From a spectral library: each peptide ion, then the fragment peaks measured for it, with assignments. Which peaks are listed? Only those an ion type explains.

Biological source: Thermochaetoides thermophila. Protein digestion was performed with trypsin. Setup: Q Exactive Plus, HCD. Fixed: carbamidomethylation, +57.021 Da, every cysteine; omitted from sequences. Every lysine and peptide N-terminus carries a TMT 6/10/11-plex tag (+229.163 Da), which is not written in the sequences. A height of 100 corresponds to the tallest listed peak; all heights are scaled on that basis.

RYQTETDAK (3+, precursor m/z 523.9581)
193.639 7 b1++
230.170 30 intact tag
339.200 5 b3++
376.275 35 y1
381.211 5 b4-NH3++
447.312 95 y2
454.244 33 b5++
504.768 11 b6++
517.955 24 prec-H2O+++
518.289 33 prec-NH3+++
532.306 13 b2-NH3
549.335 13 b2
562.282 100 b7++
562.339 45 y3
597.801 7 b8++
660.366 23 b3-NH3
663.388 61 y4
761.414 15 b4-NH3
792.430 18 y5
890.449 16 b5-NH3
893.481 11 y6
907.482 7 b5
1106.529 5 b7-NH3
1123.553 21 b7
Chance of being right: 99%

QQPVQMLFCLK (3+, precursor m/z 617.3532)
101.070 5 imm. Q
104.053 16 imm. M
120.080 31 imm. F
133.042 5 imm. C(cam)
169.133 12 internal PV-CO
197.128 5 internal PV
230.169 32 intact tag
260.105 5 internal QM
325.186 8 internal QPV
358.228 9 b1
376.275 100 y1
486.286 84 b2
489.358 64 y2
649.389 87 y3
654.416 8 a4
682.407 45 b4
782.476 6 a5
796.457 82 y4
810.465 94 b5
909.542 16 y5
913.510 8 a6
941.506 63 b6
1040.583 14 y6
1054.589 16 b7
1168.636 6 y7
Chance of being right: 99%

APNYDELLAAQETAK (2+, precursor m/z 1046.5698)
212.103 7 internal PN
230.169 100 intact tag
273.212 35 a1
301.206 72 b1
376.274 54 y1
447.311 18 y2
490.191 13 internal PNYD
512.300 9 b3
548.359 29 y3
619.232 10 internal PNYDE
647.372 10 a4
675.363 8 b4
677.402 21 y4
732.319 10 internal PNYDEL
788.432 7 y5-NH3
790.391 39 b5
805.461 22 y5
876.496 49 y6
891.436 6 a6
896.467 7 y14++
919.433 20 b6
947.534 50 y7
1004.522 10 a7
1032.516 33 b7
1037.557 23 prec-H2O++
1038.056 39 prec-NH3++
1060.615 33 y8
1145.604 24 b8
1173.699 16 y9
1216.641 21 b9
1284.727 5 y10-H2O
1287.680 14 b10
1302.741 23 y10
1417.770 11 y11
1580.831 9 y12
1791.927 12 y14
Chance of being right: 99%

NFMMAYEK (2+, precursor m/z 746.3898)
120.080 3 imm. F
136.075 4 imm. Y
230.170 100 intact tag
316.217 11 a1
344.212 51 b1
376.275 50 y1
463.285 22 a2
491.280 50 b2
505.317 26 y2
594.326 11 a3
622.321 56 b3
668.381 41 y3
725.365 8 a4
737.383 10 prec-H2O++
737.877 36 prec-NH3++
739.418 48 y4
753.361 52 b4
796.403 6 a5
824.398 46 b5
870.458 50 y5
959.465 6 a6
987.461 28 b6
1001.498 36 y6
1088.504 3 a7
1116.503 25 b7
1148.565 29 y7
Chance of being right: 99%